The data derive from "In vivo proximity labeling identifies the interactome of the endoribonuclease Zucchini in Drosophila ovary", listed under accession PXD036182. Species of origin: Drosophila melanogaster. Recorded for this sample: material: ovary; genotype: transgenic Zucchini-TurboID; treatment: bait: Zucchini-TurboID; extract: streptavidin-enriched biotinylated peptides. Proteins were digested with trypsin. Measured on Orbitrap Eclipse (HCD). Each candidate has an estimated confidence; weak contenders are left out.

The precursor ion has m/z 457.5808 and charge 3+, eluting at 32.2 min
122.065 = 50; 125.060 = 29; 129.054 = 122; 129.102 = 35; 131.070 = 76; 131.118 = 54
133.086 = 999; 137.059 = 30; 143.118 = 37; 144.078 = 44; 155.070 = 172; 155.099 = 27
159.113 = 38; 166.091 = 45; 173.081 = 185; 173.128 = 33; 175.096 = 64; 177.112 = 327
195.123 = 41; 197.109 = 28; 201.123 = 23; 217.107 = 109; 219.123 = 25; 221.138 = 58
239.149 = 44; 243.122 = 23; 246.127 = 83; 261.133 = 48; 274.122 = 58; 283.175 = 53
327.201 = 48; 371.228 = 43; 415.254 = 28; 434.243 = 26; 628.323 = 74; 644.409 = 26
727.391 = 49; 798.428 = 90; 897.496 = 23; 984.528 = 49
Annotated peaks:
434.243,y4
628.323,y6 +GH
727.391,y7 +V
798.428,y8 +A
897.496,y9 +V
984.528,y10 +S
274.122,b2 +LC(cam)
129.102,y1-H2O
246.127,a2
Plausible peptides: {"LC(cam)LSVAVGHVGMK": 0.90}
Modified residues: carbamidomethylation on C2
Cleavages seen: 7 of 12
Taxon: Drosophila melanogaster
Measured neutral mass: 1369.721 Da
Peptide ends: one end was not made by the enzyme